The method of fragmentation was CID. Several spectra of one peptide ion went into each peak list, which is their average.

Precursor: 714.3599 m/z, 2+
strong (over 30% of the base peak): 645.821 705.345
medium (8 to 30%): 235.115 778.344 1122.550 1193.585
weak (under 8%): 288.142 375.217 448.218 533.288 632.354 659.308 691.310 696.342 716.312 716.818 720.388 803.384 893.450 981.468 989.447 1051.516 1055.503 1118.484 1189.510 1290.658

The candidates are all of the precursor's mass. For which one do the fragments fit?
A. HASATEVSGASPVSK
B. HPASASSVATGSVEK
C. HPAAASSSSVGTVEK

HPAAASSSSVGTVEK, labeled C. Totals of matched b and y ions: 3 for A, 6 for B and 11 for C.

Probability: 99%
What each peak is: 235.12 b2 | 288.14 b3-18 | 375.22 y3 | 448.22 b5 | 533.29 y5 | 632.35 y6 | 645.82 y14(2+) | 691.31 b8-18 | 705.35 p-18(2+) | 778.34 b9-18 | 893.45 y9 | 1051.52 y11 | 1122.55 y12 | 1193.59 y13 | 1290.66 y14